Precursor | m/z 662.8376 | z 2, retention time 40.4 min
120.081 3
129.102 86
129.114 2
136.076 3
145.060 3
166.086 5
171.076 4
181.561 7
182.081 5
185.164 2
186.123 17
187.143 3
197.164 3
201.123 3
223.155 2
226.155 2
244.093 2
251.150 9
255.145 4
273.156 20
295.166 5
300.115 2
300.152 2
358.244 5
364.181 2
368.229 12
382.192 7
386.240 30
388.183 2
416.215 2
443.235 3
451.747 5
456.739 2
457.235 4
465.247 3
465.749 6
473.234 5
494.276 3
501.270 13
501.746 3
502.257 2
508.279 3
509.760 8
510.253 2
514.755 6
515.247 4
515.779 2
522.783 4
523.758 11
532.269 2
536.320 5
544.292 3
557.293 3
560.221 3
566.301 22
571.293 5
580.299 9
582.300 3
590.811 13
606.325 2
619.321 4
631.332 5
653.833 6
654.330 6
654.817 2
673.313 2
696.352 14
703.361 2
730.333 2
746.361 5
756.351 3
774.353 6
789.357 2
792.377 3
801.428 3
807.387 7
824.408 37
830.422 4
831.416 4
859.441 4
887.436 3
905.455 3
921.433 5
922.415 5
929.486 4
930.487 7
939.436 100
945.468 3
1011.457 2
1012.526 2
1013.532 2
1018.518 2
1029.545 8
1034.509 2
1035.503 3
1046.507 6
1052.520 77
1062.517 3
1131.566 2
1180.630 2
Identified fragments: 166.086 is y1; 536.320 is y4; 696.352 is y5; 824.408 is y6; 939.436 is y7; 1052.520 is y8; 590.811 is y9++; 619.321 is y10++; 145.060 is b2; 273.156 is b3; 386.240 is b4; 501.270 is b5; 789.357 is b7; 473.234 is b8++; 1046.507 is b9; 523.758 is b9++; 580.299 is b10++; 807.387 is y6-NH3; 921.433 is y7-H2O; 922.415 is y7-NH3; 1034.509 is y8-H2O; 1035.503 is y8-NH3; 582.300 is y9-NH3++; 255.145 is b3-H2O; 368.229 is b4-H2O; 514.755 is b9-H2O++; 515.247 is b9-NH3++; 571.293 is b10-H2O++; 358.244 is a4; 653.833 is p-H2O++; 654.330 is p-NH3++; 186.123 is int GK; 244.093 is int DQ; 120.081 is immonium F; 129.114 is immonium R
Assignment: SGKIDQC(cam)RTIF
Conf.: secure
Mass error: +0.1 ppm
Bonds covered: 10 of 10
Protein match: SUMO-activating enzyme subunit 2 (UBA2, Q9UBT2)
Taxon: Homo sapiens
Neutral mass: 1323.661 Da
Order not fixed by the main ion series: none

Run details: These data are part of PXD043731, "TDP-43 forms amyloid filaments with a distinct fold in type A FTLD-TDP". The specimen is from Homo sapiens. Digestion protease: chymotrypsin. Precursors were fragmented using HCD; instrument: Orbitrap Eclipse.